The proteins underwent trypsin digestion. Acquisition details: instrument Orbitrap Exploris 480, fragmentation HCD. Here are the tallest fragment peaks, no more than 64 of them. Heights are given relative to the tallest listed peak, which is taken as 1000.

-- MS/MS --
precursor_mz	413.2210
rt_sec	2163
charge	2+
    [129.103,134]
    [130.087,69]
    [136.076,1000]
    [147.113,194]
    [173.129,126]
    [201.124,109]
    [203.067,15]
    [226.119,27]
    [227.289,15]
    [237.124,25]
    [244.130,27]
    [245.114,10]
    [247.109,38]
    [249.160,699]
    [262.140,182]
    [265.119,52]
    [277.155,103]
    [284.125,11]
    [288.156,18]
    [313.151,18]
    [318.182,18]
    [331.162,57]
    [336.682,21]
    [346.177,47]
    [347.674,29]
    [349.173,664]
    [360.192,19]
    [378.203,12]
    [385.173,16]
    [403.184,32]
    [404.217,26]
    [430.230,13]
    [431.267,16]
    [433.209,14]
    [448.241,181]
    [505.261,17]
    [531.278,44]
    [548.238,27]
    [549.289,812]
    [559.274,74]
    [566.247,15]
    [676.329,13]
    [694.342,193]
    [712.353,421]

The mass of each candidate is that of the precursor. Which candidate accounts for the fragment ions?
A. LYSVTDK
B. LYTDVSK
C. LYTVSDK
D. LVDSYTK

Pick C, LYTVSDK.

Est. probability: 99%
Fragment assignments:
- 129.103: y1-H2O
- 130.087: y1-NH3
- 136.076: Y immonium
- 147.113: y1
- 173.129: internal-TV-CO
- 201.124: internal-TV
- 203.067: internal-SD
- 237.124: internal-YT-CO
- 244.130: y2-H2O
- 245.114: y2-NH3
- 247.109: internal-YT-H2O
- 249.160: a2
- 262.140: y2
- 265.119: internal-YT
- 277.155: b2
- 288.156: internal-TVS
- 331.162: y3-H2O
- 347.674: y6-H2O++
- 349.173: y3
- 360.192: b3-H2O
- 378.203: b3
- 403.184: internal-TVSD
- 404.217: parent-H2O++
- 430.230: y4-H2O
- 448.241: y4
- 531.278: y5-H2O
- 549.289: y5
- 694.342: y6-H2O
- 712.353: y6